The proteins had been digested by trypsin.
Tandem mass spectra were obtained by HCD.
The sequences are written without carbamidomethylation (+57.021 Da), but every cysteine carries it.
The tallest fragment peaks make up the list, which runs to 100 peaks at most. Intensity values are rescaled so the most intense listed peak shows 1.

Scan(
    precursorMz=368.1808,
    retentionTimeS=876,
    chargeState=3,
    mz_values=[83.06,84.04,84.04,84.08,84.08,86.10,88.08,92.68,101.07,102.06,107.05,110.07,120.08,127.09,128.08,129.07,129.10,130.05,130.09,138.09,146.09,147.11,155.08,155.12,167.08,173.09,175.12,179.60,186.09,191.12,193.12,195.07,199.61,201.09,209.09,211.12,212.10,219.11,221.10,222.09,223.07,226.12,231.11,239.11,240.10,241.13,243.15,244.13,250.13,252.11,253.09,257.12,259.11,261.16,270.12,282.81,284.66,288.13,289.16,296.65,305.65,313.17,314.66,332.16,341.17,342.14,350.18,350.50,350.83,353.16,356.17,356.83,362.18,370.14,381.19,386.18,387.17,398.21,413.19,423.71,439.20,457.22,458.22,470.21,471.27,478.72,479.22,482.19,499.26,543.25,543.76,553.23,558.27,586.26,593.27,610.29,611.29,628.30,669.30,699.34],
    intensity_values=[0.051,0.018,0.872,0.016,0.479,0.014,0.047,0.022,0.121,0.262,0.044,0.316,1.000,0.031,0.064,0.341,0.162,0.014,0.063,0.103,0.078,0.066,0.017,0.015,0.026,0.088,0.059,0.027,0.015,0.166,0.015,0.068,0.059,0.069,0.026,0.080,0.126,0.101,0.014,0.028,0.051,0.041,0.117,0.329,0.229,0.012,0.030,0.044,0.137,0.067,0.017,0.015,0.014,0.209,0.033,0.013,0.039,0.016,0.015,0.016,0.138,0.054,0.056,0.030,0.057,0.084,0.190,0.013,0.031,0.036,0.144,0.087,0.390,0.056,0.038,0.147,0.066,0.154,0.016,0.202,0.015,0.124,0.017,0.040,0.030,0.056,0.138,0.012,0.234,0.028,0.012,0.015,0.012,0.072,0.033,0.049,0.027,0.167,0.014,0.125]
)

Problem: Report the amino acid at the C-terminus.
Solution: Residue: lysine (K).

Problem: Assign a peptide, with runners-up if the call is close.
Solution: QQFAETHNK
Conf.: 0.99

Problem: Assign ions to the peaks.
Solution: {"imm E-18": 84.04, "imm K-17": 84.08, "a1": 101.07, "imm E": 102.06, "imm H": 110.07, "imm F": 120.08, "y1-18": 129.10, "y1-17": 130.09, "y1": 147.11, "int(AE-28)": 173.09, "int(FA-28)": 191.12, "y3^2": 199.61, "int(AE)": 201.09, "int(FA)": 219.11, "b2-18": 239.11, "b2-17": 240.10, "y4-18^2": 241.13, "y2-18": 243.15, "y2-17": 244.13, "y4^2": 250.13, "int(HN)": 252.11, "b2": 257.12, "y2": 261.16, "y7^3": 282.81, "y5-18^2": 305.65, "y5^2": 314.66, "y6-18^2": 341.17, "y6^2": 350.18, "int(THN)": 353.16, "precursor-18^3": 362.18, "y3-17": 381.19, "b3-18": 386.18, "b3-17": 387.17, "y3": 398.21, "y7^2": 423.71, "b4-18": 457.22, "y8-17^2": 479.22, "y4": 499.26, "b5-18": 586.26, "y5-18": 610.29, "y5": 628.30, "y6": 699.34}